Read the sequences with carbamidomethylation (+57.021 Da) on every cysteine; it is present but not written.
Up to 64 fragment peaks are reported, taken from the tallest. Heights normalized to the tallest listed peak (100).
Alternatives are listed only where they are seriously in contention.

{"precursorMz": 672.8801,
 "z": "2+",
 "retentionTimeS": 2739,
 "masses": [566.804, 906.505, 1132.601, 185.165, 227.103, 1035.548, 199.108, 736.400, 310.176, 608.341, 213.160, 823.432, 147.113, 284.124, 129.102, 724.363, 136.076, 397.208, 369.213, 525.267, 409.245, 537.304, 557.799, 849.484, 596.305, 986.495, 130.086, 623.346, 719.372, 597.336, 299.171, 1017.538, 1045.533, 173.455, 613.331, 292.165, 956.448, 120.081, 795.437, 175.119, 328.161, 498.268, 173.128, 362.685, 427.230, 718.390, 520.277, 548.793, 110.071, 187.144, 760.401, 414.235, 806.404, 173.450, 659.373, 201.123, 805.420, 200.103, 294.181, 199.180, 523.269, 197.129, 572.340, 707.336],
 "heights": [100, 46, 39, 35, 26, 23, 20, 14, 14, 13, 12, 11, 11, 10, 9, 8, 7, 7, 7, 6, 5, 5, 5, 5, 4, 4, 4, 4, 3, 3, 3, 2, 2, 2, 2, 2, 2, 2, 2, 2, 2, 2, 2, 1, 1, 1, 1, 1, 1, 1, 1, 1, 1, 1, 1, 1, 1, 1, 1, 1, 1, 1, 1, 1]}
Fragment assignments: 147.113 = y1 +K, 310.176 = y2 +Y, 409.245 = y3 +V, 537.304 = y4 +Q, 608.341 = y5 +A, 736.400 = y6 +Q, 849.484 = y7 +L, 906.505 = y8 +G, 1035.548 = y9 +E, 1132.601 = y10 +P, 566.804 = y10^2, 623.346 = y11^2 +L, 213.160 = b2 +VL, 129.102 = y1-18, 130.086 = y1-17, 292.165 = y2-18, 520.277 = y4-17, 719.372 = y6-17, 1017.538 = y9-18, 557.799 = y10-18^2, 185.165 = a2, 199.108 = int. PE-28, 200.103 = int. QA, 227.103 = int. PE, 284.124 = int. PEG, 299.171 = int. GLQ, 328.161 = int. QAQ, 397.208 = int. LPEG, 427.230 = int. QAQV, 525.267 = int. PEGLQ, 596.305 = int. PEGLQA, 136.076 = imm Y
First choice: VLPEGLQAQVYK
Conf.: 0.99
Next best: none
Modified residues: none
Elemental formula: C62H101N15O18
Calculated monoisotopic mass: 1343.7449 Da
Precursor mass error: +0.6 ppm
Matched intensity: 86%
Bond coverage: 11 of 11
Observed mass: 1343.746 Da
Order not fixed by the main ion series: none

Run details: Organisms in this study: Sulfurospirillum multivorans and Sulfurospirillum cavolei NBRC 109482. Conditions of this sample: material: cells; extract: crude extract, short SDS gel cleanup. Enzyme: trypsin. Instrument: Orbitrap Fusion; fragmentation: HCD.